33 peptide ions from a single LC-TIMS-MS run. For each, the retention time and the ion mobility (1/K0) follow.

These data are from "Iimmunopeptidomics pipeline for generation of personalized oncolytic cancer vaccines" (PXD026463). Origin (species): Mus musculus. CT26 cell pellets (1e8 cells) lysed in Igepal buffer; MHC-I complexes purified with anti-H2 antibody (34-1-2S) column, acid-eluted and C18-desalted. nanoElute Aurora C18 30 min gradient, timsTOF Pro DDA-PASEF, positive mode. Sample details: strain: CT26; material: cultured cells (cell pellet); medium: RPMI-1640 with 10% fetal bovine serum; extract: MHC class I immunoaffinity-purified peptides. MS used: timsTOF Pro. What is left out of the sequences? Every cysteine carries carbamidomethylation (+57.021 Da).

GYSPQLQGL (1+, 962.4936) RT 21.1 min; 1/K0 = 0.790
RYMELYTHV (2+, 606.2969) RT 15.8 min; 1/K0 = 0.977
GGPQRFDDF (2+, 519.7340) RT 16.0 min; 1/K0 = 0.839
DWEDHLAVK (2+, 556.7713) RT 15.7 min; 1/K0 = 0.906
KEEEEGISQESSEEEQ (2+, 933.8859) RT 10.9 min; 1/K0 = 1.126
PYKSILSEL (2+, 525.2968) RT 22.6 min; 1/K0 = 0.895
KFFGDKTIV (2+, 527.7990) RT 17.2 min; 1/K0 = 0.871
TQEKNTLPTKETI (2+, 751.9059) RT 12.0 min; 1/K0 = 1.062
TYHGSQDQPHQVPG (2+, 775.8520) RT 9.2 min; 1/K0 = 1.016
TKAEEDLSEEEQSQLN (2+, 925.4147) RT 15.0 min; 1/K0 = 1.126
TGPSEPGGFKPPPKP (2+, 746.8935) RT 13.1 min; 1/K0 = 1.061
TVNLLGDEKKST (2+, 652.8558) RT 12.3 min; 1/K0 = 1.019
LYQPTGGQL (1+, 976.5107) RT 17.7 min; 1/K0 = 0.950
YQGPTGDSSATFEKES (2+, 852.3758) RT 13.8 min; 1/K0 = 1.089
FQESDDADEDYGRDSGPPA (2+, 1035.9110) RT 15.4 min; 1/K0 = 1.198
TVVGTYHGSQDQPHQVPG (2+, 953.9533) RT 11.9 min; 1/K0 = 1.186
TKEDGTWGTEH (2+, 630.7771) RT 8.6 min; 1/K0 = 0.928
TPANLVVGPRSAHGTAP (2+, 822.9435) RT 13.5 min; 1/K0 = 1.096
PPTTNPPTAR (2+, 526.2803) RT 10.9 min; 1/K0 = 0.901
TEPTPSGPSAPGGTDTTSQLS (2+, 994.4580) RT 16.9 min; 1/K0 = 1.179
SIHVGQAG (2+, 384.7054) RT 7.3 min; 1/K0 = 0.757
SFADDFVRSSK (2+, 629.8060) RT 16.3 min; 1/K0 = 0.993
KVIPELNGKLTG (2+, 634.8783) RT 16.2 min; 1/K0 = 0.966
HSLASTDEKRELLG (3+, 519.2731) RT 12.2 min; 1/K0 = 0.878
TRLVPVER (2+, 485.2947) RT 10.8 min; 1/K0 = 0.869
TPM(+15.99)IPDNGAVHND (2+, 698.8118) RT 13.7 min; 1/K0 = 0.976
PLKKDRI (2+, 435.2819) RT 1.3 min; 1/K0 = 0.831
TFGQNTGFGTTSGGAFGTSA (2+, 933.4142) RT 22.4 min; 1/K0 = 1.152
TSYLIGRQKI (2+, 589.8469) RT 13.8 min; 1/K0 = 0.978
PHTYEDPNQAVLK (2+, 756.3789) RT 17.5 min; 1/K0 = 1.054
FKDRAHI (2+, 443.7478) RT 10.2 min; 1/K0 = 0.837
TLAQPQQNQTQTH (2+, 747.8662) RT 9.7 min; 1/K0 = 1.026
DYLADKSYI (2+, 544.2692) RT 19.6 min; 1/K0 = 0.887